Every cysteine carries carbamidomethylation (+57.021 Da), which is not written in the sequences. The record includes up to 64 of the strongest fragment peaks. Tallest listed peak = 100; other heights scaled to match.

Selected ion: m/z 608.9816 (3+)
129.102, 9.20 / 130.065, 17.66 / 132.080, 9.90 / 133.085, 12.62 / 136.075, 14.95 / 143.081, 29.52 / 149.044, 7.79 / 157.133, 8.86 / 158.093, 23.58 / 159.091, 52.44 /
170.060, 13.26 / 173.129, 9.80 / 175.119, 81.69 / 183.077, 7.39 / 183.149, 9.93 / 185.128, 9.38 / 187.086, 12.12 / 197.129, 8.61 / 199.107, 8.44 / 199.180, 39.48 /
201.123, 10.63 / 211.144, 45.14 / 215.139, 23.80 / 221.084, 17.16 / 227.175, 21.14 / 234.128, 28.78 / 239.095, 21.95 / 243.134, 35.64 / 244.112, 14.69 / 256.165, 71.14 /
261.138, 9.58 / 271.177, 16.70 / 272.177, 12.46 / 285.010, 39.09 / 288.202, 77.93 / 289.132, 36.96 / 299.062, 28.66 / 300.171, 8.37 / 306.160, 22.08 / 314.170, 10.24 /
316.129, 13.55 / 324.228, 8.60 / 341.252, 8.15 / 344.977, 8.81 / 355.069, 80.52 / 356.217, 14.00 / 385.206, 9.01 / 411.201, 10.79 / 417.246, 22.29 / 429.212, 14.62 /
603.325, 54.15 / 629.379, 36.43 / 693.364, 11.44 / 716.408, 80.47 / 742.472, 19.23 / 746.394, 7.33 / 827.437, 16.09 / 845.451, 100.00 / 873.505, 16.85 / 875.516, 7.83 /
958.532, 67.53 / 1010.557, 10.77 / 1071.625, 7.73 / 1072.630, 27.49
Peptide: WFPEGPTHMLPLLMR
Reliability: firm, 99%
PTMs: none; Molecular formula: C86H129N21O19S2; Calculated monoisotopic mass: 1823.9215 Da; Error: +0.8 ppm; Bonds covered: 7 of 14; Source protein: Proteasome activator complex subunit 4 (PSME4, Q14997); Location: 473-487; Protein's organism: Homo sapiens; Measured neutral mass: 1823.923 Da
Fragment matches:
- y1-NH3+, 158.093
- immonium W, 159.091
- y1+, 175.119
- y2-NH3+, 289.132
- y2+, 306.160
- y5+, 629.379
- y6+, 742.472
- y13++, 746.394
- y7+, 873.505
- y8+, 1010.557

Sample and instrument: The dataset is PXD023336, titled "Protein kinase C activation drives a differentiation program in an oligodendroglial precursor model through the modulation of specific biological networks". Source species: Homo sapiens. Sample details: strain: MO3.13 oligodendroglial cell line; material: cells; treatment: untreated control; medium: DMEM high glucose with 10% FBS. Digest: trypsin. Instrument: Q Exactive (fragmentation by HCD).